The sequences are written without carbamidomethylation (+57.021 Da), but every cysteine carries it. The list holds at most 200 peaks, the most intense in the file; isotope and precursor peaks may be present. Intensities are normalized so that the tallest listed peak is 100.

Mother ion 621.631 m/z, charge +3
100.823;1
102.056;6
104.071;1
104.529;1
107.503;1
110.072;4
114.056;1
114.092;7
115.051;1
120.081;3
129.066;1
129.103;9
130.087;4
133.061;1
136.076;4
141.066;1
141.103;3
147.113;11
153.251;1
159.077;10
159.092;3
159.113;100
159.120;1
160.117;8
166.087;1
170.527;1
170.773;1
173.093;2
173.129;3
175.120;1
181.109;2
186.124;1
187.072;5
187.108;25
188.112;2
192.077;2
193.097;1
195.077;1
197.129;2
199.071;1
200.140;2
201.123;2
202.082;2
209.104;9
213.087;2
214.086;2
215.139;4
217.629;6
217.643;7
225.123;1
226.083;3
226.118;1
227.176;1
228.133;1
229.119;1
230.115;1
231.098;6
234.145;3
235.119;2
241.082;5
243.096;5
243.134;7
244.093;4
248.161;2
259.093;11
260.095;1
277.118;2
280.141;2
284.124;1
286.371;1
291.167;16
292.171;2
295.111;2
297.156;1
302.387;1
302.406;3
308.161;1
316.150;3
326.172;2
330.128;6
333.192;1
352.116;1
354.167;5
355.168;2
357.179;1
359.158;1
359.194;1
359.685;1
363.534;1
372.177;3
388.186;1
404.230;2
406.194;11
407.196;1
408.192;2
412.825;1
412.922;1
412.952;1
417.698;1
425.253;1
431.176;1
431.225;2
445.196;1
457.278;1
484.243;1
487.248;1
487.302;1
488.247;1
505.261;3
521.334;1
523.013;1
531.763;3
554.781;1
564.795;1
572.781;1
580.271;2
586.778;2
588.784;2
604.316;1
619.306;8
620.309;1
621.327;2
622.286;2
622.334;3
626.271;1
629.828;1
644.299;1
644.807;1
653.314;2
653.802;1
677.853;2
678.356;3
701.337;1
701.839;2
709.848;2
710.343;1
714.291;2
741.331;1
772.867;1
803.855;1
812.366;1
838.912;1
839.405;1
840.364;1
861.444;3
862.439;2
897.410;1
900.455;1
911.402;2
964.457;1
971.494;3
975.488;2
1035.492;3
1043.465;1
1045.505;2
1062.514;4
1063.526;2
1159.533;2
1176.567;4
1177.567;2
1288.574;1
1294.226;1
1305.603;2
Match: SVEELENSNK[GG]NVDGSK
Est. probability: 0.99
Modified residues: a diglycine remnant of ubiquitin on K10
Formula: C74H123N23O33
Theoretical neutral mass: 1861.8654 Da
Explained intensity: 61%
Bond coverage: 14 of 15
Neutral mass: 1861.871 Da
Residues the ladder does not order: S1-V2
Labelled peaks: 102.056 = E immonium | 129.103 = y1-H2O | 130.087 = y1-NH3 | 147.113 = y1 | 159.113 = a2 | 160.117 = a2 13C | 187.108 = b2 | 188.112 = b2 13C | 201.123 = internal VE-CO | 202.082 = internal NS | 215.139 = internal EL-CO | 225.123 = internal EL-H2O | 226.083 = internal EN-H2O | 229.119 = internal VE | 231.098 = internal EE-CO | 234.145 = y2 | 241.082 = internal EE-H2O | 243.134 = internal EL | 244.093 = internal EN | 259.093 = internal EE | 260.095 = internal EE 13C | 291.167 = y3 | 292.171 = y3 13C | 316.150 = b3 | 354.167 = internal EEL-H2O | 355.168 = internal EEL-H2O 13C | 357.179 = internal LEN | 359.158 = internal VDGS | 372.177 = internal EEL | 388.186 = y4-H2O | 406.194 = y4 | 407.196 = y4 13C | 431.225 = y7²⁺ | 445.196 = b4 | 487.248 = y5-H2O | 488.247 = y8²⁺ | 505.261 = y5 | 531.763 = y9²⁺ | 580.271 = y10-NH3²⁺ | 588.784 = y10²⁺ | 619.306 = y6 | 620.309 = y6 13C | 644.299 = y11-H2O²⁺ | 701.337 = y12-NH3²⁺ | 701.839 = y12-NH3²⁺ 13C | 709.848 = y12²⁺ | 710.343 = y12²⁺ 13C | 861.444 = y7 | 975.488 = y8 | 1062.514 = y9 | 1063.526 = y9 13C | 1159.533 = y10-NH3 | 1176.567 = y10 | 1177.567 = y10 13C | 1288.574 = y11-NH3 | 1305.603 = y11

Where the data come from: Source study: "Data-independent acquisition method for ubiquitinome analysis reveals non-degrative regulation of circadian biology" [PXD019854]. The origin of the sample is Homo sapiens. Recorded for this sample: strain: U2OS; material: cells; treatment: MG132 (proteasome inhibitor); dose: 10 µM; time: 4 h; medium: DMEM with 10% fetal bovine serum; extract: diGly (K-ε-GG) antibody enrichment; fraction: pool P2. Peptides were generated by digestion with trypsin. Which instrument and fragmentation? Q Exactive and HCD.